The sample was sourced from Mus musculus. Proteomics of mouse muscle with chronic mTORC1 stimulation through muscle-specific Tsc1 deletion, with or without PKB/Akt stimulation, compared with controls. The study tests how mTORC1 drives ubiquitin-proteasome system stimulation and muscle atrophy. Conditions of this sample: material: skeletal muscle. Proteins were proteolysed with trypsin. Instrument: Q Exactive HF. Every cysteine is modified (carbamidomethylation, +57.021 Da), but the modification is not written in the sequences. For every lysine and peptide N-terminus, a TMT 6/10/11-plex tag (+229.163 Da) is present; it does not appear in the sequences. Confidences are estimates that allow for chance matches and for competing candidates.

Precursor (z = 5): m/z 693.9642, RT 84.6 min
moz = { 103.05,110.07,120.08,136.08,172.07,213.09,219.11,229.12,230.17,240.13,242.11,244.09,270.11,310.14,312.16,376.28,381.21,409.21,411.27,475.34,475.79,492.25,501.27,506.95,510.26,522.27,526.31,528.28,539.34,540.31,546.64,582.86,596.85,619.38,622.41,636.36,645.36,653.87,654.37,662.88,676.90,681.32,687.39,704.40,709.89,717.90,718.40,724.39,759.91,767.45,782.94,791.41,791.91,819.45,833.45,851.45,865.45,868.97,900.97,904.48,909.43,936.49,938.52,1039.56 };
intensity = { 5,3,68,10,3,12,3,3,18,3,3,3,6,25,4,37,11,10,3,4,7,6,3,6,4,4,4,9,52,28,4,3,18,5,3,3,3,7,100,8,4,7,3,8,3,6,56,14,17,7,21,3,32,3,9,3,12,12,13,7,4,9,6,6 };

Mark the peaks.
376.28 [y1 +K] | 539.34 [y2 +Y] | 654.37 [y3 +D] | 767.45 [y4 +L] | 938.52 [y6 +GN] | 1039.56 [y7 +T] | 724.39 [y11++] | 411.27 [b3++ +FSK] | 475.79 [b4++ +E] | 540.31 [b5++ +E] | 596.85 [b6++ +I] | 718.40 [b8++ +DQ] | 791.91 [b9++ +M[Oxidation]] | 865.45 [b10++ +F] | 900.97 [b11++ +A] | 936.49 [b12++ +A] | 636.36 [y3-H2O] | 645.36 [b7-H2O++] | 709.89 [b8-NH3++] | 172.07 [int(GN)] | 213.09 [int(PD)] | 219.11 [int(FA)] | 229.12 [int(ID)] | 244.09 [int(DQ)] | 310.14 [int(PPD)] | 312.16 [int(PDV)] | 409.21 [int(PPDV)] | 510.26 [int(PPDVT)] | 120.08 [imm. F] | 136.08 [imm. Y] | 230.17 [intact tag]

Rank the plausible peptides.
FSKEEIDQM[Oxidation]FAAFPPDVTGNLDYK (prob. 99%)

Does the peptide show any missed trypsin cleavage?
1, after K3.

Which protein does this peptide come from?
Myosin regulatory light chain 2, ventricular/cardiac muscle isoform (Myl2, P51667), residues 130 to 153.

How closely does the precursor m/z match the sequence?
Referenced to the computed m/z of 693.9629, the error is +1.8 ppm.